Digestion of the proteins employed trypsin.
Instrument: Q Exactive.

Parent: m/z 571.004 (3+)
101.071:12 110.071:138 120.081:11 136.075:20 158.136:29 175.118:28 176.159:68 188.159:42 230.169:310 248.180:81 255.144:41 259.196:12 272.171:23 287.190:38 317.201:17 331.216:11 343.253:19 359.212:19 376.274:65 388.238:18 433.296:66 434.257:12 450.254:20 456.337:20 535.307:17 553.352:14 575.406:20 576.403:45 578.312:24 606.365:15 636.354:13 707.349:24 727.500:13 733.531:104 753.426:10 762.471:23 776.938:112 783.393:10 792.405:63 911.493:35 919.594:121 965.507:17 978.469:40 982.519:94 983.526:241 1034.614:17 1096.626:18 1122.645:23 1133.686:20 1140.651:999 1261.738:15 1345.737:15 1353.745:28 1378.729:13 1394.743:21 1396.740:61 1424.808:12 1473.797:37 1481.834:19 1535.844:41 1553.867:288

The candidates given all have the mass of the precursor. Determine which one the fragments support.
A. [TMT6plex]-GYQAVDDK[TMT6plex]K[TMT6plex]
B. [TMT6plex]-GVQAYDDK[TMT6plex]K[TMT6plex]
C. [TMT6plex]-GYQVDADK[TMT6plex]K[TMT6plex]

Final answer: C, [TMT6plex]-GYQVDADK[TMT6plex]K[TMT6plex]. Matched ions (b and y): 9 for A, 5 for B and 12 for C.

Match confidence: 99%
Fragment matches: 101.071: immonium Q; 136.075: immonium Y; 230.169: whole tag; 259.196: a1+; 287.190: b1+; 376.274: y1+; 450.254: b2+; 578.312: b3+; 733.531: y2+; 792.405: b5+; 919.594: y4+; 978.469: b7+; 1034.614: y5+; 1133.686: y6+; 1261.738: y7+; 1424.808: y8+